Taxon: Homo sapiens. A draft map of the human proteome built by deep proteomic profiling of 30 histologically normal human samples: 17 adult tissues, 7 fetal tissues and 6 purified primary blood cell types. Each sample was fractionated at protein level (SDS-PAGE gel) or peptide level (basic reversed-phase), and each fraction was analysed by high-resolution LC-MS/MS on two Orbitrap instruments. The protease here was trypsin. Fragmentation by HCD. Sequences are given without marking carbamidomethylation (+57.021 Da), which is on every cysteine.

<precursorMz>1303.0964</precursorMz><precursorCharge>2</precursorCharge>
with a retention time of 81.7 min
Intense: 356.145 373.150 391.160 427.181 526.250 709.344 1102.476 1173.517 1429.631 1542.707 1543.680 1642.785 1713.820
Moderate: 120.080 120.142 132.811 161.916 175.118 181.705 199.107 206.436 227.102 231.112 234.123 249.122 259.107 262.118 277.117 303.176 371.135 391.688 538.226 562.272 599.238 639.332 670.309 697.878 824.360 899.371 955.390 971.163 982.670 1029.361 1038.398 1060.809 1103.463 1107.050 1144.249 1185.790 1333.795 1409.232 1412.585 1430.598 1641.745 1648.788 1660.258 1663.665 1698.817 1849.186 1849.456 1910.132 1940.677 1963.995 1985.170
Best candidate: EFNFPEEAVLQQAFMDFQMQR
Estimated confidence: high, 99%
Not ruled out: none in contention
Modifications: none; Calculated mass: 2604.1777 Da; Precursor mass error: +0.2 ppm; Matched intensity: 59%; Bonds covered: 12 of 20; Protein's organism: Homo sapiens; Order taken from the database: E1-F2, P5-V9, F14-M15, Q18-M19
Annotation:
709.344 → y5
373.150 → b3-H2O
427.181 → int(PEEA)
391.160 → b3
356.145 → int(PEE)
1542.707 → y12
1429.631 → y11
1173.517 → y9
1102.476 → y8
526.250 → int(PEEAV)
175.118 → y1
120.080 → immonium F
227.102 → int(PE)
277.117 → b2
249.122 → a2
824.360 → y6
259.107 → b2-H2O
562.272 → y4
234.123 → int(FN-CO)
538.226 → b4
199.107 → int(PE-CO)
303.176 → y2
1412.585 → y11-NH3
262.118 → int(FN)
639.332 → int(PEEAVL)